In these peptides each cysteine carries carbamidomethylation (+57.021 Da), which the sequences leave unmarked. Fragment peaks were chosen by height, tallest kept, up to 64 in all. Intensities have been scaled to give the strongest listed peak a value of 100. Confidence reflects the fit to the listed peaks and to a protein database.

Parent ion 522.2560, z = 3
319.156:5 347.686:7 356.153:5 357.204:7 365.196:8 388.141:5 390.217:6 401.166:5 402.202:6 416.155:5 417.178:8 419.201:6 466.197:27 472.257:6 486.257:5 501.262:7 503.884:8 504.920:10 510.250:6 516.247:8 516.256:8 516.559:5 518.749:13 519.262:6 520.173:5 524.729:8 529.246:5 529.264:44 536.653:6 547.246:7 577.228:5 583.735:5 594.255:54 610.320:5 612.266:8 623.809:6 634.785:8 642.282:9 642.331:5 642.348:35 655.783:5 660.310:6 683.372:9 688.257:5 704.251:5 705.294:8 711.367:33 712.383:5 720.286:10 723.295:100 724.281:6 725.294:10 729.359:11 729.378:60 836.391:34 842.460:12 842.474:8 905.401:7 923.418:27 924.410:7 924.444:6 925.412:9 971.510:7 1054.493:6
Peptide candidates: {"KDDGILSLEQM(ox)DGK": "99%"}
Modifications: oxidation on M11
Calculated monoisotopic mass: 1563.7450 Da
Intensity explained: 65%
Cleavages seen: 7 of 13
Taxon: Candidatus Lokiarchaeum
Peak assignments: y3 +DGK at 319.156, y4 +M(ox) at 466.197, y5 +Q at 594.255, y6 +E at 723.295, y7 +L at 836.391, y8 +S at 923.418, y9++ +L at 518.749, b5 at 529.264, b6 +L at 642.348, b7 +S at 729.378, b7++ at 365.196, b8 +L at 842.460, b9 +E at 971.510, b9++ at 486.257, b11++ +QM(ox) at 623.809, y4-CH4SO at 402.202, y5-NH3 at 577.228, y6-H2O at 705.294, y8-H2O at 905.401, b7-H2O at 711.367, prec-H2O+++ at 516.256, internal-DDGI at 401.166, internal-EQM(ox)D at 520.173

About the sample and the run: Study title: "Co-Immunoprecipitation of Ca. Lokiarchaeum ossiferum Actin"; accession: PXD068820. The sample material stems from Candidatus Lokiarchaeum ossiferum. Experimental condition: material: formaldehyde-crosslinked cell lysate; treatment: anti-Lokiactin antibody pull-down; extract: immunoprecipitation, on-bead digest. Digestion of the proteins employed trypsin. The data come from timsTOF HT.